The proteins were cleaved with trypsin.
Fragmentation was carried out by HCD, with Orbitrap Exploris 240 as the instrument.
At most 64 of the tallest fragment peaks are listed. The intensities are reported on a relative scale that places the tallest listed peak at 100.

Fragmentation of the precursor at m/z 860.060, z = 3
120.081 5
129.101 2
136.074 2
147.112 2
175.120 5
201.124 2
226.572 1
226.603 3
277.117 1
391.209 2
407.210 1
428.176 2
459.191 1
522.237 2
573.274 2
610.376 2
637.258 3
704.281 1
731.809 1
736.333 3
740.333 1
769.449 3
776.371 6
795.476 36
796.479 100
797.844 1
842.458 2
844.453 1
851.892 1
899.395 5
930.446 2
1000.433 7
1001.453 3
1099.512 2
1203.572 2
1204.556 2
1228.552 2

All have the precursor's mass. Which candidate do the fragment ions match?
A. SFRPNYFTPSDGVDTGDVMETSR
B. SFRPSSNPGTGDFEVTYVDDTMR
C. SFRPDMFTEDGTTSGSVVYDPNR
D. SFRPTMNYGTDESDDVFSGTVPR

Final answer: B, SFRPSSNPGTGDFEVTYVDDTMR. b and y ions matched in the spectrum: 2 for A, 13 for B, 2 for C and 2 for D.

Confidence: confident, 99%
Fragment ions:
175.120: y1
407.210: y3
522.237: y4
637.258: y5
736.333: y6
899.395: y7
1000.433: y8
1099.512: y9
1228.552: y10
391.209: b3
776.371: b7
930.446: b9
740.333: b14++
731.809: b14-NH3++
428.176: PGTGD internal
120.081: imm F
136.074: imm Y